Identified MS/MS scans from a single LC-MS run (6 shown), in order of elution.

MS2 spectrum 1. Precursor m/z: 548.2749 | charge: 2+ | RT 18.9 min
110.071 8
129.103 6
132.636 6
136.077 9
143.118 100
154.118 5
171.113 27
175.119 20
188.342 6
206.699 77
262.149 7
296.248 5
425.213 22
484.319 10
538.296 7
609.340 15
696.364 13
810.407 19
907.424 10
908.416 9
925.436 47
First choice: AVDNSAIYSR [0.99]
Formula: C46H74N14O17 | Error: -0.4 ppm | Species: Pyrococcus furiosus | Precursor neutral mass: 1094.535 Da | Order not fixed by the main ion series: A1-V2
Peak assignments:
- 143.118: a2
- 925.436: y8
- 171.113: b2
- 425.213: y3
- 175.119: y1
- 810.407: y7
- 609.340: y5
- 696.364: y6
- 907.424: y8-H2O
- 908.416: y8-NH3
- 136.077: Y immonium
- 538.296: y4
- 262.149: y2

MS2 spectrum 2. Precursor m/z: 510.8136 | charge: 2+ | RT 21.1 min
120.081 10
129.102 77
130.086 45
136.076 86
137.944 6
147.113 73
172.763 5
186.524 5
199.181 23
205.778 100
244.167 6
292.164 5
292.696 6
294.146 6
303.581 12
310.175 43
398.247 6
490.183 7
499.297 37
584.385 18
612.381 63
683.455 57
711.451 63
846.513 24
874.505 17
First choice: RLQTIVYK [0.99]
Formula: C47H81N13O12 | Error: -0.1 ppm | Species: Pyrococcus furiosus | Precursor neutral mass: 1019.613 Da | Order not fixed by the main ion series: R1-Q3
Peak assignments:
- 136.076: Y immonium
- 129.102: y1-H2O
- 147.113: y1
- 711.451: b6
- 612.381: b5
- 683.455: a6
- 130.086: y1-NH3
- 310.175: y2
- 499.297: b4
- 846.513: y7-H2O
- 584.385: a5
- 874.505: b7
- 398.247: b3
- 292.164: y2-H2O

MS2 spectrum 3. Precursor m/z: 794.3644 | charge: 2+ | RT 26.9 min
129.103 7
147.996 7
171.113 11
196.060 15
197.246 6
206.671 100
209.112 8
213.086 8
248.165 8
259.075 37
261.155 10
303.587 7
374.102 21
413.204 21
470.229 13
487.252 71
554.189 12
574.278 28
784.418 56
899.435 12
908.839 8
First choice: EM[Oxidation]DPTVDPLSPENK [0.90]
Formula: C66H106N16O27S | Error: +0.5 ppm | Species: Pyrococcus furiosus | Precursor neutral mass: 1586.714 Da | Order not fixed by the main ion series: E1-V6, P8-L9, P11-E12, N13-K14
Peak assignments:
- 487.252: y4
- 784.418: y7
- 259.075: b2-H2O
- 574.278: y5
- 413.204: int(DPTV)
- 374.102: b3-H2O
- 470.229: y4-NH3
- 899.435: y8
- 261.155: y2
- 213.086: b2-CH4SO
- 129.103: y1-H2O

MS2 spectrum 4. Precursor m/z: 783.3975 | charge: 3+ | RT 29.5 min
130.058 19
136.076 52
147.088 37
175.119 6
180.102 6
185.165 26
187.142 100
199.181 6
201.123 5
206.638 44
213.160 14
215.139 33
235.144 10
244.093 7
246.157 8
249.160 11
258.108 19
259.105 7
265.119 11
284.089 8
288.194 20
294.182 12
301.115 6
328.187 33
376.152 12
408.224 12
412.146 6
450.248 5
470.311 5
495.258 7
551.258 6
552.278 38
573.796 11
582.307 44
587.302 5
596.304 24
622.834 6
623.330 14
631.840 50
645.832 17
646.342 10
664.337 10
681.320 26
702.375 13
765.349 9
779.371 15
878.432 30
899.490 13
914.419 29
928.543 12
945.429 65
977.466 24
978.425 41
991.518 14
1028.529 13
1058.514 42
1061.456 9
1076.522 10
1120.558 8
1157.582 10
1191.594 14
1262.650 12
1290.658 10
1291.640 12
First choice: TIVRKEGDEYVIYTEGSNFK [0.99]
Formula: C105H162N26O35 | Error: +0.5 ppm | Species: Pyrococcus furiosus | Precursor neutral mass: 2347.171 Da | Order not fixed by the main ion series: T1-I2, V3-R4, K5-D8, Y13-T14, F19-K20
Peak assignments:
- 187.142: a2
- 945.429: y8
- 136.076: Y immonium
- 1058.514: y9
- 552.278: y5
- 215.139: b2
- 681.320: y6
- 185.165: int(IV-CO)
- 596.304: b10++
- 645.832: b11++
- 1191.594: b10
- 213.160: int(IV)
- 702.375: b12++
- 1028.529: b9
- 899.490: b8
- 294.182: y2
- 408.224: y3
- 265.119: int(YT)
- 1290.658: b11
- 1157.582: y10
- 765.349: y7-NH3
- 495.258: y4
- 259.105: int(GSN)
- 450.248: b8++
- 470.311: b4
- 587.302: b10-H2O++

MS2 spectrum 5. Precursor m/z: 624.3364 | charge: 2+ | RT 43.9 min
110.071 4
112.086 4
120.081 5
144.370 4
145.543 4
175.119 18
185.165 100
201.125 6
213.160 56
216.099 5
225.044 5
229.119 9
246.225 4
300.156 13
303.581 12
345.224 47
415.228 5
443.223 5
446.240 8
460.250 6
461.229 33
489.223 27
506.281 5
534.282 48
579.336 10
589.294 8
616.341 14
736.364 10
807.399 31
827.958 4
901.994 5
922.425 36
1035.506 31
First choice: LVIDAFEDLGR [0.99]
Formula: C56H90N14O18 | Error: +2.0 ppm | Species: Pyrococcus furiosus | Precursor neutral mass: 1246.658 Da | Order not fixed by the main ion series: L1-V2, L9-G10
Peak assignments:
- 185.165: a2
- 213.160: b2
- 345.224: y3
- 922.425: y8
- 1035.506: y9
- 807.399: y7
- 175.119: y1
- 300.156: int(IDA)
- 736.364: y6
- 229.119: int(ID)
- 589.294: y5
- 460.250: y4
- 201.125: int(ID-CO)
- 443.223: y4-NH3
- 120.081: F immonium
- 112.086: R-NH3 immonium

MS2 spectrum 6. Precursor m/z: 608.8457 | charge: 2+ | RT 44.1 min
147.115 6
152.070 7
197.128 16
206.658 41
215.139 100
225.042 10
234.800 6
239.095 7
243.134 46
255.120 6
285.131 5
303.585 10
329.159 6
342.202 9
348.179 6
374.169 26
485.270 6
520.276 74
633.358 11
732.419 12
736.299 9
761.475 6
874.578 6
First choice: EILEVLPFEK [0.99]
Formula: C58H93N11O17 | Error: +1.4 ppm | Species: Pyrococcus furiosus | Precursor neutral mass: 1215.677 Da | Order not fixed by the main ion series: E1-I2, L3-E4, P7-E9
Peak assignments:
- 215.139: a2
- 520.276: y4
- 243.134: b2
- 374.169: int(PFE)
- 732.419: y6
- 633.358: y5
- 342.202: int(LEV)
- 147.115: y1
- 485.270: b4

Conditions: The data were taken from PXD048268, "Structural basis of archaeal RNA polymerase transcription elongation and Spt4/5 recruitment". Species sampled: Pyrococcus furiosus. Structure-function study of archaeal RNA polymerase and Spt4/5 in Pyrococcus furiosus. Affinity purification-mass spectrometry compared His-tagged RNA polymerase (rpoD-tagged strain) pulldowns with a His-tag-only control strain to identify interacting proteins, four replicates each. The sample: material: His-tag affinity eluate from cell lysate; genotype: His-tagged rpoD (RNA polymerase subunit D); treatment: pulldown bait: His-tagged RNA polymerase; time: 12 hours growth; medium: half-strength SME with yeast extract, peptone, pyruvate; setting: 95 °C, anaerobic. Digestion protease: trypsin. Analysis was carried out on Q Exactive HF.